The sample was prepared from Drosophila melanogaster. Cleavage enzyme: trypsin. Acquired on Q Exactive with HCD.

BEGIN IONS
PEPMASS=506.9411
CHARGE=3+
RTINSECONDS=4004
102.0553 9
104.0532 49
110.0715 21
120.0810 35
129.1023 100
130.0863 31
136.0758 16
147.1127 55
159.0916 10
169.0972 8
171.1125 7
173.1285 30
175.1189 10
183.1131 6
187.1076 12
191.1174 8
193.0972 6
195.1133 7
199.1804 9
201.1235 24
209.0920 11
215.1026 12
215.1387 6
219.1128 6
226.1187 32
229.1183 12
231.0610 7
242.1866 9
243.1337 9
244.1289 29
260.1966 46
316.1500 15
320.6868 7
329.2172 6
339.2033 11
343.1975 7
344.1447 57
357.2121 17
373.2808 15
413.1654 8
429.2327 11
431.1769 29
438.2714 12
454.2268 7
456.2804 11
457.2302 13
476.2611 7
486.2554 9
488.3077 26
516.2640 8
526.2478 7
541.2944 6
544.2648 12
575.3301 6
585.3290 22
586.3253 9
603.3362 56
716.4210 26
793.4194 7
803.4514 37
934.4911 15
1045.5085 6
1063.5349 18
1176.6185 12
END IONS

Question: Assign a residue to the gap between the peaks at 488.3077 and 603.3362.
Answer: Between the peaks lies a gap of 115.0285, matching aspartate (D), for which the residue mass is 115.0269.

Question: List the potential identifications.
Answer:
1) VDKIEMSLDDIIK: 0.99

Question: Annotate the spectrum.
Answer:
mz,ion
102.0553,imm E
104.0532,imm M
129.1023,y1-H2O
130.0863,y1-NH3
147.1127,y1
173.1285,int(SL-CO)
183.1131,int(SL-H2O)
187.1076,a2
201.1235,int(SL)
215.1026,b2
215.1387,int(IE-CO)
229.1183,int(LD)
231.0610,int(DD)
242.1866,y2-H2O
243.1337,int(IE)
244.1289,int(DK)
260.1966,y2
316.1500,int(SLD)
343.1975,b3
344.1447,int(LDD)
357.2121,int(DKI)
373.2808,y3
431.1769,int(SLDD)
438.2714,b4-H2O
456.2804,b4
457.2302,int(LDDI)
486.2554,int(DKIE)
488.3077,y4
585.3290,b5
603.3362,y5
716.4210,y6
803.4514,y7
934.4911,y8
1063.5349,y9
1176.6185,y10

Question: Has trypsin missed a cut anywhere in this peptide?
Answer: 1, on the C-terminal side of K3.